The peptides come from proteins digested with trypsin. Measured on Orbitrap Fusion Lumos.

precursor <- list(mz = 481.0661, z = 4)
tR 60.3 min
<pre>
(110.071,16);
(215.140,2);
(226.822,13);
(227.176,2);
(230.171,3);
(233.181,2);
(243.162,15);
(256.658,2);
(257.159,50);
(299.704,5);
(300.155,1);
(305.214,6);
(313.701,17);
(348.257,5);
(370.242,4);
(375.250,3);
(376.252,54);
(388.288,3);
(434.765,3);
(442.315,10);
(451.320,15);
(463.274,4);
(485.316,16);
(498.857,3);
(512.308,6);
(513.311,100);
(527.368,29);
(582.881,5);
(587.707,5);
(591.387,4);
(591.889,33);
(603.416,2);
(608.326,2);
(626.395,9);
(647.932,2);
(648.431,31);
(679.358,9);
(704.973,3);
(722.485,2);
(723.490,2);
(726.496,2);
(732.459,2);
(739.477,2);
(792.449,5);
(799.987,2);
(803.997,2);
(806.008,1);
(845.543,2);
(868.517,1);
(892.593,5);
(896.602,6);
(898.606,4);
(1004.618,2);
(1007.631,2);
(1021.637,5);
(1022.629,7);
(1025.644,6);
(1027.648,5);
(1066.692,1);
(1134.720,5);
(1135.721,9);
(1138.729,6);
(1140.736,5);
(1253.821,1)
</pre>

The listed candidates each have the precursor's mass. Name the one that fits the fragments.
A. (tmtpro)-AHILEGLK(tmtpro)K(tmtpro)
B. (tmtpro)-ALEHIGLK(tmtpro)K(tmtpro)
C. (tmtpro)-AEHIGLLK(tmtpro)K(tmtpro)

It's A: (tmtpro)-AHILEGLK(tmtpro)K(tmtpro).

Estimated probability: 99%
Fragment ions: {"451.320": "y1 +K(tmtpro)", "442.315": "y2^2 +K(tmtpro)", "498.857": "y3^2 +L", "527.368": "y4^2 +G", "591.889": "y5^2 +E", "648.431": "y6^2 +L", "704.973": "y7^2 +I", "376.252": "b1 +(tmtpro)-A", "513.311": "b2 +H", "257.159": "b2^2", "626.395": "b3 +I", "313.701": "b3^2", "739.477": "b4 +L", "370.242": "b4^2", "868.517": "b5 +E", "434.765": "b5^2", "463.274": "b6^2 +G", "582.881": "y5-H2O^2", "348.257": "a1", "485.316": "a2", "227.176": "int IL", "300.155": "int LEG", "603.416": "int GLK(tmtpro)", "732.459": "int EGLK(tmtpro)", "110.071": "imm(H)", "305.214": "tag ion"}